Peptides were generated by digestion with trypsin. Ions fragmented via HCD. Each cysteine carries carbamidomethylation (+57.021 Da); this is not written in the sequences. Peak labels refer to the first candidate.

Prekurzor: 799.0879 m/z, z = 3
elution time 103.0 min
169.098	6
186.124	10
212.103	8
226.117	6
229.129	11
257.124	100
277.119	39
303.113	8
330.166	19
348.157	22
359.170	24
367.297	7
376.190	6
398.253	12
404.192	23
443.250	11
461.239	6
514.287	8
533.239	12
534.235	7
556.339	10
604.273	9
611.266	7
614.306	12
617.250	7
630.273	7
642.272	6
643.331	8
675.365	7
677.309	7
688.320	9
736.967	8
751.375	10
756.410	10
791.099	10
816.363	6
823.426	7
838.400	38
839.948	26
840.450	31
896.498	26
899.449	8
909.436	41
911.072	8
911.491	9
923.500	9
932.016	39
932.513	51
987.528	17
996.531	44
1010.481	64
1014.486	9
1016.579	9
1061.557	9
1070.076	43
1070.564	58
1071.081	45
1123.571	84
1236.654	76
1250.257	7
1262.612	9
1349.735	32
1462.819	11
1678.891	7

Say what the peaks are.
y5 = 614.31, y6 = 751.38, y6²⁺ = 376.19, y7 = 838.40, y8 = 909.44, y9 = 1010.48, y10 = 1123.57, y11 = 1236.65, y12 = 1349.74, y12²⁺ = 675.37, y13 = 1462.82, y15 = 1678.89, y15²⁺ = 839.95, y16²⁺ = 896.50, y17²⁺ = 932.02, y18²⁺ = 996.53, y19²⁺ = 1070.08, b2 = 257.12, b3 = 404.19, b4 = 533.24, b5 = 604.27, y2-H2O = 186.12, y17-NH3²⁺ = 923.50, y18-H2O²⁺ = 987.53, y19-NH3²⁺ = 1061.56, a2 = 229.13, int. FE = 277.12, int. LSE = 330.17, int. FEA = 348.16, int. LSEL = 443.25, int. FEAL = 461.24, y15²⁺ 13C = 840.45, y17²⁺ 13C = 932.51

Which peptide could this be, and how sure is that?
#1 [Carbamyl]-NVFEALSELIILTASHCLHGK (near certain)

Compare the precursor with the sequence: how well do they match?
The computed m/z is 799.0861; the error is therefore +2.2 ppm.